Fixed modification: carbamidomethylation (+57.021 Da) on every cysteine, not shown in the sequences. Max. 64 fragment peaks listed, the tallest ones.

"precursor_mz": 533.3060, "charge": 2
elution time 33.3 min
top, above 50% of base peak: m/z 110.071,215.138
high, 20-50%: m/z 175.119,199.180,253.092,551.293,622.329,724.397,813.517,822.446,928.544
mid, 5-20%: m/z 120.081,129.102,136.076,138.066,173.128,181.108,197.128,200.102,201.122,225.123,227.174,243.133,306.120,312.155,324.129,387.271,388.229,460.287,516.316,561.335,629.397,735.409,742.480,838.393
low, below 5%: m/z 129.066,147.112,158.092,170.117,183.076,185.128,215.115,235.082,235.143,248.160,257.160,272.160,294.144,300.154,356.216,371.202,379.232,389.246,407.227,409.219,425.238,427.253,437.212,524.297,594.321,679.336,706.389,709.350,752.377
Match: HDAIIELVR [99%]
Peak assignments:
110.071 imm H
158.092 y1-NH3
175.119 y1
185.128 int. AI
199.180 int. II-CO
215.138 int. IE-CO
225.123 int. IE-H2O
227.174 int. II
235.082 b2-H2O
243.133 int. IE
253.092 b2
257.160 y2-NH3
300.154 int. DAI
306.120 b3-H2O
324.129 b3
356.216 int. IIE
387.271 y3
409.219 a4
427.253 int. AIIE
437.212 b4
516.316 y4
524.297 precursor-H2O²⁺
629.397 y5
679.336 b6
742.480 y6
813.517 y7
928.544 y8

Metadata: For digestion, trypsin was used. Spectra were acquired by HCD fragmentation; the instrument was Q Exactive.